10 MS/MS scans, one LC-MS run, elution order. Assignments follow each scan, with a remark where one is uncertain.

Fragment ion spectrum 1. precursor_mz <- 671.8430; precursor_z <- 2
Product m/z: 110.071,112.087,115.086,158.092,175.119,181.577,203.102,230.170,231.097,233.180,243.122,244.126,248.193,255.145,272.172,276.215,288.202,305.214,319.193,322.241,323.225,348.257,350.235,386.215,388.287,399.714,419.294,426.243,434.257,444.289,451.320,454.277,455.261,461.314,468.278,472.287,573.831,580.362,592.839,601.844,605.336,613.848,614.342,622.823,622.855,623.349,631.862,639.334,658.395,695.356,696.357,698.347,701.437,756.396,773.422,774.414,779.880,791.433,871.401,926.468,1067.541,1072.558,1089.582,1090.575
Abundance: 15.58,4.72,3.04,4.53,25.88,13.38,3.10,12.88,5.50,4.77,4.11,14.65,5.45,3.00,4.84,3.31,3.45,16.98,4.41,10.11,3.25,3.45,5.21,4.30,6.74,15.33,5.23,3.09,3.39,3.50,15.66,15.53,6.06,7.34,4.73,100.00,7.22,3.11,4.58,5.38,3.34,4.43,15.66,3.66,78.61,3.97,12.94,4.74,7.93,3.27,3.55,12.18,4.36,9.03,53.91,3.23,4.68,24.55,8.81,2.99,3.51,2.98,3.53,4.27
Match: [TMTpro]-RQS[Phospho]DPSIR, probability 98%
Precursor error: -0.9 ppm; Cleavages seen: 4 of 7; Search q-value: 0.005; Neutral mass: 1341.671 Da
Interpreted peaks: 112.087 (imm(R-NH3)), 158.092 (y1-NH3), 175.119 (y1), 288.202 (y2), 305.214 (whole tag), 454.277 (y4-H2O), 455.261 (y4-NH3), 461.314 (b1), 472.287 (y4), 622.855 (parent-H3PO4²⁺), 658.395 (b3-H3PO4), 773.422 (b4-H3PO4), 871.401 (b4)

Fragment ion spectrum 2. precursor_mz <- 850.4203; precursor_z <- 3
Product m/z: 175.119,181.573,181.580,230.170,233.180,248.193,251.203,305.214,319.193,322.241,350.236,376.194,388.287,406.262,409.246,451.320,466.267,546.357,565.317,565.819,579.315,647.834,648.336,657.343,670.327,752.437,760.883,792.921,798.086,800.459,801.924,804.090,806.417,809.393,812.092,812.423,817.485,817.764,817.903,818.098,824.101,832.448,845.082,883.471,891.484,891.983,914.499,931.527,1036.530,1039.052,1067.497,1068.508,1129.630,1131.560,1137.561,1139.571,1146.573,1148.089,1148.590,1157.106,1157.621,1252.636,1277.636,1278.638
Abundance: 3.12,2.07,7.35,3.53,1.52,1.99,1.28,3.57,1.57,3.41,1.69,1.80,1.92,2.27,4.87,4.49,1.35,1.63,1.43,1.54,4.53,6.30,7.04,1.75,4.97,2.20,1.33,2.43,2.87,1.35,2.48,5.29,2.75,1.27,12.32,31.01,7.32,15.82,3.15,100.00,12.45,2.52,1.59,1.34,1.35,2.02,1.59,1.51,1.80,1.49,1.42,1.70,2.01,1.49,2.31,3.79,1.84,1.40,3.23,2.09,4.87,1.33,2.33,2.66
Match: [TMTpro]-QRLDNPEPISNGRPQS[Phospho]NSR, probability 80%; or [TMTpro]-QRLDNPEPISNGRPQSNS[Phospho]R, probability 5%; or other, probability 15%
The fragments leave the site open.
Protein match: Presenilin-1 (Psen1, P49769); Neutral mass: 2548.239 Da
Interpreted peaks, assuming the first: 175.119 (y1), 305.214 (whole tag), 376.194 (y3), 409.246 (b4²⁺), 466.267 (b5²⁺), 579.315 (b7²⁺), 647.834 (y12-H3PO4²⁺), 648.336 (y12-H3PO4²⁺+i), 670.327 (y6-H3PO4), 760.883 (y14-H3PO4²⁺), 800.459 (b4-NH3), 817.485 (b4), 817.764 (parent-H3PO4³⁺), 817.903 (y15-H3PO4²⁺), 891.484 (b13²⁺), 891.983 (b13²⁺+i), 914.499 (b5-NH3), 931.527 (b5), 1129.630 (a7), 1157.621 (b7)

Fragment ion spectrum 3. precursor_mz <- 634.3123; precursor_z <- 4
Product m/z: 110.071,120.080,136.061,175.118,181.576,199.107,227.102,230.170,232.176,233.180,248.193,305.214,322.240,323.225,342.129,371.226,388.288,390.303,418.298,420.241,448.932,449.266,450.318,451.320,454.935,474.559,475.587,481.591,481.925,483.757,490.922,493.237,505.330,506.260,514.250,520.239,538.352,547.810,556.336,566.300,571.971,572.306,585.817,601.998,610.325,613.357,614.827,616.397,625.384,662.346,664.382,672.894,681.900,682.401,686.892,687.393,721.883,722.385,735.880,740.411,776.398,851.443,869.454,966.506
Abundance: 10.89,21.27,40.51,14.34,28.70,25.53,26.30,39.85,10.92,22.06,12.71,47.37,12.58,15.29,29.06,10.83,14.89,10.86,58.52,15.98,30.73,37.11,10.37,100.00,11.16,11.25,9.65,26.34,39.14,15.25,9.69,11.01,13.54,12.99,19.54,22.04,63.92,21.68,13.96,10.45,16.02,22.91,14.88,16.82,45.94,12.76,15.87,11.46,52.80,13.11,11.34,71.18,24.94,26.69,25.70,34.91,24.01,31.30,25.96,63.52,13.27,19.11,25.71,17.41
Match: [TMTpro]-VRASS[Phospho]RVS[Phospho]GGFPEDSSK[TMTpro], probability 55%; or [TMTpro]-VRAS[Phospho]SRVS[Phospho]GGFPEDSSK[TMTpro], probability 25%; or [TMTpro]-VRAS[Phospho]S[Phospho]RVSGGFPEDSSK[TMTpro], probability 15%
The fragments leave the site open.
Protein match: Syntaxin-7 (Stx7, O70439); Neutral mass: 2533.220 Da
Interpreted peaks, assuming the first: 120.080 (imm(F)), 305.214 (whole tag), 342.129 (int. PED), 451.320 (y1), 474.559 (b10³⁺), 483.757 (y6²⁺), 538.352 (y2), 625.384 (y3), 662.346 (b10-H3PO4²⁺), 735.880 (b11-H3PO4²⁺), 740.411 (y4), 851.443 (y5-H2O), 869.454 (y5), 966.506 (y6)

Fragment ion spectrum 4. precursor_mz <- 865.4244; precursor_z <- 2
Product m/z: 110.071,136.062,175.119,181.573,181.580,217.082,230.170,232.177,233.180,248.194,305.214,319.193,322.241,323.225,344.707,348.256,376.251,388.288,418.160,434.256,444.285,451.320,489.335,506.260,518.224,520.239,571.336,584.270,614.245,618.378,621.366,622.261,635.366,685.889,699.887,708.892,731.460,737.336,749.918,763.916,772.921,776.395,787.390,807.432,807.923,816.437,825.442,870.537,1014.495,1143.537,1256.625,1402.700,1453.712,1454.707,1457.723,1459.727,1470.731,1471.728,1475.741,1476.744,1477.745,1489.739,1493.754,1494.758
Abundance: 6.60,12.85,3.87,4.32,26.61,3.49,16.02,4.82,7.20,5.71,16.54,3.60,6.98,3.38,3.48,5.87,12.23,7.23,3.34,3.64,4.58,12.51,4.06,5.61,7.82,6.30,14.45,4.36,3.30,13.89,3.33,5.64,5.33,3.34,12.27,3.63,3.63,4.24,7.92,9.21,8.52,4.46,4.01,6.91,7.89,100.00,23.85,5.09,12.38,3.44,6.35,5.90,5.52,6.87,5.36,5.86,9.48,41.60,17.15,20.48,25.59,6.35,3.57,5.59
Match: [TMTpro]-ALELRGQS[Phospho]QEQS, probability 99%
Precursor error: -1.5 ppm; Cleavages seen: 4 of 11; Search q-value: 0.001; Protein match: Cyclin-dependent kinase inhibitor 2A (Cdkn2a, P51480); Neutral mass: 1728.834 Da
Interpreted peaks: 217.082 (y2-NH3), 305.214 (whole tag), 348.256 (a1), 376.251 (b1), 489.335 (b2), 571.336 (b8-H3PO4²⁺), 618.378 (b3), 635.366 (b9-H3PO4²⁺), 699.887 (b10-H3PO4²⁺), 731.460 (b4), 763.916 (b11-H3PO4²⁺), 816.437 (parent-H3PO4²⁺), 870.537 (b5-NH3), 1014.495 (y9-H3PO4), 1143.537 (y10-H3PO4), 1256.625 (y11-H3PO4)

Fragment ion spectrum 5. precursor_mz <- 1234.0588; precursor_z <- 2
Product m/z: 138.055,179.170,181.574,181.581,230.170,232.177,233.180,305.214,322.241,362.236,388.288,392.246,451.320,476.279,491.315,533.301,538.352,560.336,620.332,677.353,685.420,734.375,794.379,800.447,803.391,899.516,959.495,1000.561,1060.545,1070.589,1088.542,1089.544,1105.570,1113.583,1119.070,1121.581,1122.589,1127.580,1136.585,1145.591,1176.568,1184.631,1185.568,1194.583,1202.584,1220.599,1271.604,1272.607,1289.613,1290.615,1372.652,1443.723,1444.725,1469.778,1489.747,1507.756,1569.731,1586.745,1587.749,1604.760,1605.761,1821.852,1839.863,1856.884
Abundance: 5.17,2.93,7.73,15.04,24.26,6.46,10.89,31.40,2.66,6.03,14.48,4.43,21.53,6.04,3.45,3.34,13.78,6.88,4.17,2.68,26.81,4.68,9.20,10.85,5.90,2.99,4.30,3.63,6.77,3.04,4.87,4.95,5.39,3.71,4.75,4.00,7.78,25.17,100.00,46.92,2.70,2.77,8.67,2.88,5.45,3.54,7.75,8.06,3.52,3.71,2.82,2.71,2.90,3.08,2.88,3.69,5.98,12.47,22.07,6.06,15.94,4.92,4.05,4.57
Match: [TMTpro]-GNGSGGS[Phospho]RENS[Phospho]TVDFSK[TMTpro], probability 70%; or [TMTpro]-GNGSGGS[Phospho]RENST[Phospho]VDFSK[TMTpro], probability 20%; or [TMTpro]-GNGSGGSRENS[Phospho]T[Phospho]VDFSK[TMTpro], probability 10%
The fragments leave the site open.
Protein match: Sodium bicarbonate cotransporter 3 (Slc4a7, Q8BTY2); Neutral mass: 2466.103 Da
Interpreted peaks, assuming the first: 305.214 (whole tag), 362.236 (b1), 451.320 (y1), 476.279 (b2), 533.301 (b3), 538.352 (y2), 620.332 (b4), 677.353 (b5), 685.420 (y3), 734.375 (b6), 800.447 (y4), 803.391 (b7-H3PO4), 899.516 (y5), 959.495 (b8-H3PO4), 1000.561 (y6), 1088.542 (b9-H3PO4), 1089.544 (b9-H3PO4+i), 1202.584 (b10-H3PO4)

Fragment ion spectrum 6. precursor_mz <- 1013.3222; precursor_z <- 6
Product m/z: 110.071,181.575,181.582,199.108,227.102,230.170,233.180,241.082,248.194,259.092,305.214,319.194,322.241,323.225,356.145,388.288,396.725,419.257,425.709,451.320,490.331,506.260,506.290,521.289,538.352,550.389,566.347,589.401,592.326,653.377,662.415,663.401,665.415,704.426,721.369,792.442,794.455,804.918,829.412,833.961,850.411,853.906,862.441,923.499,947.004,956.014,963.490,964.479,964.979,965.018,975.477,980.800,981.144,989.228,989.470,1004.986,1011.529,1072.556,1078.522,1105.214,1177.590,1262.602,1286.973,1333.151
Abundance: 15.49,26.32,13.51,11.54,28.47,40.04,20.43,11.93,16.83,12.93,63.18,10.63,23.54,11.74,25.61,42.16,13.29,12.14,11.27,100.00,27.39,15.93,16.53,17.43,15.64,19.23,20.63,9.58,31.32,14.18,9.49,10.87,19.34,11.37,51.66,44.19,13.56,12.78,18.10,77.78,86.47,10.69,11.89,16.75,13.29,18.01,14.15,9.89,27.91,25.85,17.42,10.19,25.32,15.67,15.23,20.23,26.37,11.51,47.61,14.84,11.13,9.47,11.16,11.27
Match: [TMTpro]-SEAEEIDVGK[TMTpro]PEEPEAS[Phospho]EEPPESVK[TMTpro]SDHK[TMTpro]EET[Phospho]EEEPEDK[TMTpro], probability 30%; or [TMTpro]-SEAEEIDVGK[TMTpro]PEEPEASEEPPES[Phospho]VK[TMTpro]SDHK[TMTpro]EET[Phospho]EEEPEDK[TMTpro], probability 20%; or [TMTpro]-SEAEEIDVGK[TMTpro]PEEPEASEEPPESVK[TMTpro]S[Phospho]DHK[TMTpro]EET[Phospho]EEEPEDK[TMTpro], probability 20%; or [TMTpro]-SEAEEIDVGK[TMTpro]PEEPEAS[Phospho]EEPPESVK[TMTpro]S[Phospho]DHK[TMTpro]EETEEEPEDK[TMTpro], probability 5%; or other, probability 25%
The fragments leave the site open.
Neutral mass: 6073.890 Da
Interpreted peaks, assuming the first: 110.071 (imm(H)), 199.108 (int. PE-CO), 227.102 (int. PE), 241.082 (int. EE-H2O), 259.092 (int. EE), 305.214 (whole tag), 356.145 (int. PEE), 396.725 (y4²⁺), 451.320 (y1), 490.331 (int. GK[TMTpro]), 521.289 (b2), 566.347 (y2), 589.401 (int. VGK[TMTpro]), 592.326 (b3), 704.426 (int. DVGK[TMTpro]), 721.369 (b4), 792.442 (y4), 833.961 (b10²⁺), 850.411 (b5), 947.004 (b12²⁺), 963.490 (b6), 1011.529 (b13²⁺), 1078.522 (b7), 1177.590 (b8), 1262.602 (y8-H3PO4)

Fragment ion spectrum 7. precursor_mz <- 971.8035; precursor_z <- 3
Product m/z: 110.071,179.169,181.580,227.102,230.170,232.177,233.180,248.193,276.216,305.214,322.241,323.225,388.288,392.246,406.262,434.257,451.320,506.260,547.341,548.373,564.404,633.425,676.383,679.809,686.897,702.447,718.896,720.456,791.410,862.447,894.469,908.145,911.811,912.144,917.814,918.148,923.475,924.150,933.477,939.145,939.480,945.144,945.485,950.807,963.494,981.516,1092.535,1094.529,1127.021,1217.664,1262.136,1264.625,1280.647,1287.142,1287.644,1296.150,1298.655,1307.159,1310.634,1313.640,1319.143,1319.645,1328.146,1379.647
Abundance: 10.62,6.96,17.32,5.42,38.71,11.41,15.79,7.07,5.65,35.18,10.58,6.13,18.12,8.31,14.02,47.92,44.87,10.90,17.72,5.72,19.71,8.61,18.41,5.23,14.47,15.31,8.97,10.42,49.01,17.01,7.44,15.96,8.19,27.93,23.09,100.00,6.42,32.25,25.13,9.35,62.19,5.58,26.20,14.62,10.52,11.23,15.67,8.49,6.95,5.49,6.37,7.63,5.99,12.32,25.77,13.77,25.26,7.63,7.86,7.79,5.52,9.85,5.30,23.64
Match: [TMTpro]-ELEDATETADAM[Oxidation]NREVSS[Phospho]LK[TMTpro], probability 80%; or [TMTpro]-ELEDATETADAM[Oxidation]NREVS[Phospho]SLK[TMTpro], probability 20%
The fragments leave the site open.
Protein match: Myosin-9 (Myh9, Q8VDD5); Neutral mass: 2912.389 Da
Interpreted peaks, assuming the first: 305.214 (whole tag), 406.262 (a1), 434.257 (b1), 451.320 (y1), 547.341 (b2), 564.404 (y2), 633.425 (y3-H3PO4), 676.383 (b3), 718.896 (y10-H3PO4²⁺), 720.456 (y4-H3PO4), 791.410 (b4), 862.447 (b5), 939.145 (parent-H3PO4³⁺), 945.485 (b6-H2O), 963.494 (b6), 1092.535 (b7), 1264.625 (b9), 1379.647 (b10)

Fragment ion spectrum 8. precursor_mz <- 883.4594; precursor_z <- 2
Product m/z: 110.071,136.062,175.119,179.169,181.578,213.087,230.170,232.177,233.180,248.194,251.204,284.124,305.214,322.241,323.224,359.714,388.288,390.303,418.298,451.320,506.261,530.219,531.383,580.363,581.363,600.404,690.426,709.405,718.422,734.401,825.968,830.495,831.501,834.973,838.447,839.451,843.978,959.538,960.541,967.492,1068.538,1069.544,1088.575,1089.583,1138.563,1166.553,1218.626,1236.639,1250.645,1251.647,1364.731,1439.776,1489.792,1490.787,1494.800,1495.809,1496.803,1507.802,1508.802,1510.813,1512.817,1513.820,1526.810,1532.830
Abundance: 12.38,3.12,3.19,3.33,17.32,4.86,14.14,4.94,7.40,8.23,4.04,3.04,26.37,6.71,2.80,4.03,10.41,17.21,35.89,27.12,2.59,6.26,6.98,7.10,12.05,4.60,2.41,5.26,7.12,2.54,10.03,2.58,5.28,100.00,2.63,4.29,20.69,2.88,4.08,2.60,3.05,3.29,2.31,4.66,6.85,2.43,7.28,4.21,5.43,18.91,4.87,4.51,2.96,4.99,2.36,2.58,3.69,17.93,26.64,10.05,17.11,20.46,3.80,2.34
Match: [TMTpro]-ILS[Phospho]TEEEEK[TMTpro], probability 98%
Precursor error: -0.1 ppm; Cleavages seen: 8 of 8; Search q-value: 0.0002; Protein match: tRNA N(3)-cytidine methyltransferase METTL6 (Mettl6, Q8BVH9); Neutral mass: 1764.904 Da
Interpreted peaks: 305.214 (whole tag), 390.303 (a1), 418.298 (b1), 451.320 (y1), 531.383 (b2), 580.363 (y2), 600.404 (b3-H3PO4), 709.405 (y3), 830.495 (b5-H3PO4), 838.447 (y4), 959.538 (b6-H3PO4), 967.492 (y5), 1068.538 (y6), 1069.544 (y6+i), 1088.575 (b7-H3PO4), 1250.645 (y8-H3PO4)

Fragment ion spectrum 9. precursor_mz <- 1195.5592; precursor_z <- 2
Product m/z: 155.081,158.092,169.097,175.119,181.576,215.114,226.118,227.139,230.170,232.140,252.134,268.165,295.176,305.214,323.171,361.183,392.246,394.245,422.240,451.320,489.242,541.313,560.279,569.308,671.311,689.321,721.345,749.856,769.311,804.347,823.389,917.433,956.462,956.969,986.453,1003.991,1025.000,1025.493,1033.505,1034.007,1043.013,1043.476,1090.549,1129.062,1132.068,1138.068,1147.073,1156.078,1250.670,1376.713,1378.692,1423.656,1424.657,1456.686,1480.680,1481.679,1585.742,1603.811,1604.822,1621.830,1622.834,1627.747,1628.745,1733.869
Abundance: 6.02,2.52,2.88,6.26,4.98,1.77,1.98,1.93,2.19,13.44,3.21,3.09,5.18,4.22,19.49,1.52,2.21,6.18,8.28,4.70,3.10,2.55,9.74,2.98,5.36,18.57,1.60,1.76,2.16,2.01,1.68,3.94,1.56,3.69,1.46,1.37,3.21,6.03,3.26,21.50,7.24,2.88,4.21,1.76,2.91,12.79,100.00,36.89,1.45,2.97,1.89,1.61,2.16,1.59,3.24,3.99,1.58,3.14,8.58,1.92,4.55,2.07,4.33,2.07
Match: [Acetyl]-ALPGPAVFGPGSRGS[Phospho]LDEAGAEGR, probability 95%
Precursor error: -1.0 ppm; Cleavages seen: 9 of 23; Protein match: Protein DENND6A (Dennd6a, Q8BH65); Neutral mass: 2389.104 Da
Interpreted peaks: 158.092 (y1-NH3), 175.119 (y1), 215.114 (y2-NH3), 226.118 (int. GPA), 227.139 (b2), 232.140 (y2), 252.134 (int. PGP), 268.165 (int. LPG), 323.171 (int. PGPA), 361.183 (y3), 422.240 (int. PGPAV), 489.242 (y5), 560.279 (y6), 569.308 (int. PGPAVF), 671.311 (y7-H2O), 689.321 (y7), 804.347 (y8), 917.433 (y9), 956.462 (y20-H3PO4²⁺), 986.453 (y10-H3PO4), 1033.505 (y22-H3PO4²⁺), 1043.476 (y11-H3PO4), 1603.811 (b17-H3PO4)

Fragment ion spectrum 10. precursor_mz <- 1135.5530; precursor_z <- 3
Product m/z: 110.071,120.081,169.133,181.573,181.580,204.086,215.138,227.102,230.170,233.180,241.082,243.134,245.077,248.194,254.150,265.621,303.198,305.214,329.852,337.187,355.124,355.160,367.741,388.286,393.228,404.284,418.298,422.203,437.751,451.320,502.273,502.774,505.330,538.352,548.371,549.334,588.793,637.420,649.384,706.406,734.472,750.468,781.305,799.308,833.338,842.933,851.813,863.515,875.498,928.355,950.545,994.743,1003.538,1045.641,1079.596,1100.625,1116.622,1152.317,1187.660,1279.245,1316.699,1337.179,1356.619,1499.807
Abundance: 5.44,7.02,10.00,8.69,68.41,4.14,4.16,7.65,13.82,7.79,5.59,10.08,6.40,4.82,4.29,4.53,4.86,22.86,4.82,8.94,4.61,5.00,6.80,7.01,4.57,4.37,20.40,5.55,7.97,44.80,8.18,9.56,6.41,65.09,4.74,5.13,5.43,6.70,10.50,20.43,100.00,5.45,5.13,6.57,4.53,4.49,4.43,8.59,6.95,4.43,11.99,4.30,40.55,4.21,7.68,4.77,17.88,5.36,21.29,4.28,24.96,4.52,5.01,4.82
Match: [TMTpro]-LSGSGPAELAELS[Phospho]AGEDDELESEPVSK[TMTpro], probability 98%
Precursor error: -1.3 ppm; Cleavages seen: 15 of 26; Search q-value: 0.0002; Protein match: ArhGAP9 (Arhgap9, Q1HDU4); Neutral mass: 3403.637 Da
Interpreted peaks: 215.138 (int. EL-CO), 227.102 (int. EP), 243.134 (int. EL), 245.077 (int. ED), 305.214 (whole tag), 355.160 (int. GPAE), 367.741 (y4²⁺), 418.298 (b1), 451.320 (y1), 505.330 (b2), 538.352 (y2), 637.420 (y3), 649.384 (b4), 706.406 (b5), 734.472 (y4), 863.515 (y5), 950.545 (y6), 1003.538 (b8), 1079.596 (y7), 1116.622 (b9), 1187.660 (b10), 1316.699 (b11)

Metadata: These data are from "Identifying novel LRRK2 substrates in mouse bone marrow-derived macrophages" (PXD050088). The sample comes from Mus musculus. Cells lysed in urea buffer, reduced, alkylated, digested with LysC and trypsin, TMTpro 16-plex labelled and pooled. Phosphopeptides enriched by sequential metal oxide affinity chromatography (SMOAC), basic reversed-phase fractionated, analysed on an Orbitrap Eclipse with HCD MS2 or SPS MS3. Sample details: material: bone marrow-derived macrophages. The digest was prepared with trypsin. Fragmentation was carried out by HCD, with Orbitrap Eclipse as the instrument.